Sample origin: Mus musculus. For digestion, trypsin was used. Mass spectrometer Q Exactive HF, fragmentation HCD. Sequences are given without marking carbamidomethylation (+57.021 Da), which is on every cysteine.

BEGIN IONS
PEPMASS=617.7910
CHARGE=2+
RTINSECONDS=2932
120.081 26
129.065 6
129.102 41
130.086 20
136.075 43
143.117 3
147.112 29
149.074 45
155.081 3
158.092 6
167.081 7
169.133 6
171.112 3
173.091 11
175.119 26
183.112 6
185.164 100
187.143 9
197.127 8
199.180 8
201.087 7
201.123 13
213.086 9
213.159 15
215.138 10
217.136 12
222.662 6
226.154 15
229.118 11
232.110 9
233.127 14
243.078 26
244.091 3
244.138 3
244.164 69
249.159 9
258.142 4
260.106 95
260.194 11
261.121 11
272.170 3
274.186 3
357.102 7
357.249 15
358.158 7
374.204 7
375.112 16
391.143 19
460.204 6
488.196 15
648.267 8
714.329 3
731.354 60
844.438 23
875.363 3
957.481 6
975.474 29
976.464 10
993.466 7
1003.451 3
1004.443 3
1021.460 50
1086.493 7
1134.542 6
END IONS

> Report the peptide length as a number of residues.
A total of 11 residues.

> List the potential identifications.
MQMIN[+0.9840]GSDLPK [90%]

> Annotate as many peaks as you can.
{"b2": 260.106, "y2": 244.164, "y7": 731.354, "y1-H2O": 129.102, "y9": 975.474, "y1": 147.112, "b2-NH3": 243.078, "y8": 844.438, "y1-NH3": 130.086, "b3": 391.143, "internal N[+0.9840]GSD": 375.112, "y3": 357.249, "y2-H2O": 226.154, "a2": 232.110, "y7-NH3": 714.329}

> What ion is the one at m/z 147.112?
The ion y1 gives the peak at m/z 147.112; it corresponds to the last residue (K), charge 1+.